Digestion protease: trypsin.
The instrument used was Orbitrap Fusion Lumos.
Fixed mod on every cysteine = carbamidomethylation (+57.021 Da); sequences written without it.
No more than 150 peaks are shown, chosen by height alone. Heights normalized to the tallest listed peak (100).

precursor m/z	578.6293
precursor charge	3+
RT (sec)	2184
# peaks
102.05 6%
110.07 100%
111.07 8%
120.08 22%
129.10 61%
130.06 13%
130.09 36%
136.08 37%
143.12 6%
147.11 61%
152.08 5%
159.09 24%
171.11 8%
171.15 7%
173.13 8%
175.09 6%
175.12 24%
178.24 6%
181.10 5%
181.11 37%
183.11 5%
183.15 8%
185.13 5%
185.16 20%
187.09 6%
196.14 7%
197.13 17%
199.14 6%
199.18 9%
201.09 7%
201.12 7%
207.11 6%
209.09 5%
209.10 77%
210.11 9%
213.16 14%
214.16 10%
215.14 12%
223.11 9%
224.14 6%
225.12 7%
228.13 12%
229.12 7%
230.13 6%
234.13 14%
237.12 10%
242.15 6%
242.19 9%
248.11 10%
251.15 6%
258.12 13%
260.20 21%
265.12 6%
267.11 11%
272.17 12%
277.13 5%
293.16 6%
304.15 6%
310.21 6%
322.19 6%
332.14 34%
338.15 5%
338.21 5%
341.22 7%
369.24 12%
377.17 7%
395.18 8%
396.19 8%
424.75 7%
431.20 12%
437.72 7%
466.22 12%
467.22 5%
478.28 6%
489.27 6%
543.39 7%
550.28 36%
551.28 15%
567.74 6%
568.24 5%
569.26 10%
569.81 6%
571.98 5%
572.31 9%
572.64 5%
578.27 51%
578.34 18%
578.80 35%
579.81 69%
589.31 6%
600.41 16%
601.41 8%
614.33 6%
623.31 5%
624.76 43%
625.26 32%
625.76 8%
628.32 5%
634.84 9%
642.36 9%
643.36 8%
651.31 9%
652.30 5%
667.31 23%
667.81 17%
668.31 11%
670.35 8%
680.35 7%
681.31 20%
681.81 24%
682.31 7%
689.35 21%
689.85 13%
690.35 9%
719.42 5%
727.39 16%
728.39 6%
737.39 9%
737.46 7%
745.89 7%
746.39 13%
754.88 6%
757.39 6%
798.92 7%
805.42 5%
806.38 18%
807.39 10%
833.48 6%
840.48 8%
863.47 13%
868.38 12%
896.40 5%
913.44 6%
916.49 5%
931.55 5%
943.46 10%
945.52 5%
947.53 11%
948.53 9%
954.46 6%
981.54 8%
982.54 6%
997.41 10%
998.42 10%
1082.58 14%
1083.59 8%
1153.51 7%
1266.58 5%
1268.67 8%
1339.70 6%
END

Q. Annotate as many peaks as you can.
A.
ion	m/z
immonium E	102.05
immonium H	110.07
immonium H isotope	111.07
y1-H2O	129.10
y1-NH3	130.09
internal GI-CO	143.12
y1	147.11
immonium W	159.09
internal GI	171.11
a2	181.11
b2	209.10
b2 isotope	210.11
internal GGI	228.13
internal AW-CO	230.13
y2-H2O	242.19
internal AW	258.12
y2	260.20
internal EH	267.11
internal GGII	341.22
y7++	369.24
b6++	377.17
b3	395.18
y8-H2O++	424.75
b4	466.22
b4 isotope	467.22
y5	543.39
b9++	567.74
b9++ isotope	568.24
y6	600.41
y6 isotope	601.41
b11++	624.76
b11++ isotope	625.26
b11++ 2nd isotope	625.76
y11++	634.84
b5	652.30
y12++	670.35
b12++	681.31
b12++ isotope	681.81
b12++ 2nd isotope	682.31
y7	737.46
y13-NH3++	754.88
y14++	798.92
b7	868.38
y9	981.54
y9 isotope	982.54
b8	997.41
b8 isotope	998.42
y10	1082.58
y10 isotope	1083.59
y11	1268.67
y12	1339.70

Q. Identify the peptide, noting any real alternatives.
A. HAWAWTDEHGGIILK
Certainty: 99%

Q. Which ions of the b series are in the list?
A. b2, b3, b4, b5, b6, b7, b8, b9, b11 and b12.

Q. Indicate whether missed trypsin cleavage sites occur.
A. There are none.